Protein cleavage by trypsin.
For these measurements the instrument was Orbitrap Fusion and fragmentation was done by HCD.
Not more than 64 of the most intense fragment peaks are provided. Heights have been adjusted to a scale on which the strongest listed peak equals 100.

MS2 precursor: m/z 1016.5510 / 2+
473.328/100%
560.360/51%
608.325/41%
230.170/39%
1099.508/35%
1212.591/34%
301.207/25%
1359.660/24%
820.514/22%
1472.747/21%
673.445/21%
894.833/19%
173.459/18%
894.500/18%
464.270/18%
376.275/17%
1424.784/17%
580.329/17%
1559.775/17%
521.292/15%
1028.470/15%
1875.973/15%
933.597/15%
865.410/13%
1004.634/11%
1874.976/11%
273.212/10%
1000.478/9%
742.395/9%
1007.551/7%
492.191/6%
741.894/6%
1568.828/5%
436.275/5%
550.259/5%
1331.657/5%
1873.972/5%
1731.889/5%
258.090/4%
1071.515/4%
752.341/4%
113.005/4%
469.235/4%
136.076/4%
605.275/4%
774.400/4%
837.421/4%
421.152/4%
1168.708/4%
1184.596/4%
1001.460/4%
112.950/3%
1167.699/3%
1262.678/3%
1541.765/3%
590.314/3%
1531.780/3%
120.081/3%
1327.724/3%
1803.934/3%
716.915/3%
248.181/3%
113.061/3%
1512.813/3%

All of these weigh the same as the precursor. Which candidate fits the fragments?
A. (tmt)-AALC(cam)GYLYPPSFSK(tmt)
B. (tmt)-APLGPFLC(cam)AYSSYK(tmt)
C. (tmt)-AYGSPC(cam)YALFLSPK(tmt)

The peptide is (tmt)-AYGSPC(cam)YALFLSPK(tmt) (C). Count the b and y ions that match: 4 for A, 3 for B and 23 for C.

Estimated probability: 0.99
Peak labels:
mz,ion
120.08,F immonium
136.08,Y immonium
230.17,tag ion
258.09,int. PC(cam)
273.21,a(1)
301.21,b(1)
376.28,y(1)
421.15,int. PC(cam)Y
436.28,a(2)
464.27,b(2)
473.33,y(2)
492.19,int. PC(cam)YA
521.29,b(3)
560.36,y(3)
580.33,a(4)
590.31,b(4)-H2O
605.28,int. PC(cam)YAL
608.33,b(4)
673.45,y(4)
752.34,int. PC(cam)YALF
820.51,y(5)
865.41,b(6)
933.60,y(6)
1000.48,a(7)
1004.63,y(7)
1007.55,precursor-H2O 2+
1028.47,b(7)
1071.52,a(8)
1099.51,b(8)
1167.70,y(8)
1168.71,y(8) isotope
1184.60,a(9)
1212.59,b(9)
1327.72,y(9)
1331.66,a(10)
1359.66,b(10)
1424.78,y(10)
1472.75,b(11)
1531.78,a(12)
1541.77,b(12)-H2O
1559.78,b(12)
1568.83,y(12)
1731.89,y(13)